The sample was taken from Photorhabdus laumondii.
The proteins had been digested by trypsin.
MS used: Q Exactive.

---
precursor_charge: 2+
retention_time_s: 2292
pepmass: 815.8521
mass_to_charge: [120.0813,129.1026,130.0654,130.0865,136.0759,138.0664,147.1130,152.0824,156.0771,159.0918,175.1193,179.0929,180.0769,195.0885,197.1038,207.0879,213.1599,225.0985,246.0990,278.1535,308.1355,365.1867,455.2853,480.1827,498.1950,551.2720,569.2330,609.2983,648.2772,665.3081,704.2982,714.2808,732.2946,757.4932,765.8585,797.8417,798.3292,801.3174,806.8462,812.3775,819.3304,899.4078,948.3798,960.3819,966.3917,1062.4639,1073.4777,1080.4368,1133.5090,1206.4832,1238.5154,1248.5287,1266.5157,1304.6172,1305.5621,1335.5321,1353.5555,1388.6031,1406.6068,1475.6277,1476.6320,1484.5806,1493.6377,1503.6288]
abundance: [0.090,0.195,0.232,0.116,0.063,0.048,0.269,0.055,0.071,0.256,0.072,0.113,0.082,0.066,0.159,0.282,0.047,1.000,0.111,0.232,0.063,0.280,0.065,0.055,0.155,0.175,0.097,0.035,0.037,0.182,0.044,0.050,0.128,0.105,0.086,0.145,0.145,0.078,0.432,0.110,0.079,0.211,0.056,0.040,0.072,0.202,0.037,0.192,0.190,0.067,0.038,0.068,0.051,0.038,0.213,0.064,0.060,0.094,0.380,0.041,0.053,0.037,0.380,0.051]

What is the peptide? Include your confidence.
HSTGDAYSFNWSMK
Confidence: 99%

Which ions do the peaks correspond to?
147.1130 [y1+]; 278.1535 [y2+]; 365.1867 [y3+]; 551.2720 [y4+]; 665.3081 [y5+]; 812.3775 [y6+]; 899.4078 [y7+]; 1062.4639 [y8+]; 1133.5090 [y9+]; 1248.5287 [y10+]; 1305.5621 [y11+]; 1406.6068 [y12+]; 1493.6377 [y13+]; 225.0985 [b2+]; 498.1950 [b5+]; 569.2330 [b6+]; 732.2946 [b7+]; 819.3304 [b8+]; 966.3917 [b9+]; 1080.4368 [b10+]; 1266.5157 [b11+]; 1353.5555 [b12+]; 1484.5806 [b13+]; 129.1026 [y1-H2O+]; 130.0865 [y1-NH3+]; 648.2772 [y5-NH3+]; 1388.6031 [y12-H2O+]; 1475.6277 [y13-H2O+]; 207.0879 [b2-H2O+]; 308.1355 [b3-H2O+]; 480.1827 [b5-H2O+]; 714.2808 [b7-H2O+]; 801.3174 [b8-H2O+]; 948.3798 [b9-H2O+]; 1335.5321 [b12-H2O+]; 197.1038 [a2+]; 704.2982 [a7+]; 1238.5154 [a11+]; 806.8462 [parent-H2O++]; 120.0813 [Imm-F]; 136.0759 [Imm-Y]; 159.0918 [Imm-W]; 1476.6320 [y13-H2O+ iso1]